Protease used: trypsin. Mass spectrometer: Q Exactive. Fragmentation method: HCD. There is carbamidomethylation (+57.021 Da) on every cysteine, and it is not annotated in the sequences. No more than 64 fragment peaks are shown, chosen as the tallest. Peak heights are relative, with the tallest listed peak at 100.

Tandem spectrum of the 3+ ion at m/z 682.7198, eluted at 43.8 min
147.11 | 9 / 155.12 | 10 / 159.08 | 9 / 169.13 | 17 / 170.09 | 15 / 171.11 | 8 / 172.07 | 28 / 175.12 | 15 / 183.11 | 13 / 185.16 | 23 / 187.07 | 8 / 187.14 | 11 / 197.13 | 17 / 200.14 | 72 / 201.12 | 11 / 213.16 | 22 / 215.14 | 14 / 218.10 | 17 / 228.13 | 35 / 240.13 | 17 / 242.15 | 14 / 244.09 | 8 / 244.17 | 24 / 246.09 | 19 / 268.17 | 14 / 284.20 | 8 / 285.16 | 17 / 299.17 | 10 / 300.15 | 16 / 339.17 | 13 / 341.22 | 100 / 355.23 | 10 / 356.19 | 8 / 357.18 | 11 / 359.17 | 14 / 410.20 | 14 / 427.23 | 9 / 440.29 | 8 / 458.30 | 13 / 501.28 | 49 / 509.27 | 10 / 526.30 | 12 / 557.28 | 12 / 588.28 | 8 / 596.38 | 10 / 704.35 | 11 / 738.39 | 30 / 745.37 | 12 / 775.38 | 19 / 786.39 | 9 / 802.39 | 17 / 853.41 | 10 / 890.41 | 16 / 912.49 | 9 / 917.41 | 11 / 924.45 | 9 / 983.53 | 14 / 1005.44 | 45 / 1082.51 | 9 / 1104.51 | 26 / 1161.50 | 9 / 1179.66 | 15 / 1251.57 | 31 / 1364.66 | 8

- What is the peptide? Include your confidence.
  GNIAAVIVEPVAANMGVVPPK (confidence 98%)

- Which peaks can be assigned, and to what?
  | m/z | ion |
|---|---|
| 147.11 | y1 |
| 171.11 | y3²⁺ |
| 172.07 | b2 |
| 242.15 | int. AAV |
| 244.17 | y2 |
| 268.17 | int. PVA |
| 284.20 | int. AVI |
| 285.16 | b3 |
| 299.17 | int. NIA |
| 339.17 | b4-NH3 |
| 341.22 | y3 |
| 355.23 | int. IAAV |
| 356.19 | b4 |
| 410.20 | b5-NH3 |
| 427.23 | b5 |
| 440.29 | y4 |
| 509.27 | b6-NH3 |
| 526.30 | b6 |
| 596.38 | y6 |
| 912.49 | y9 |
| 983.53 | y10 |
| 1179.66 | y12 |

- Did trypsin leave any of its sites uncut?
  No missed sites.

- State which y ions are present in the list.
  y1, y2, y3, y4, y6, y9, y10 and y12.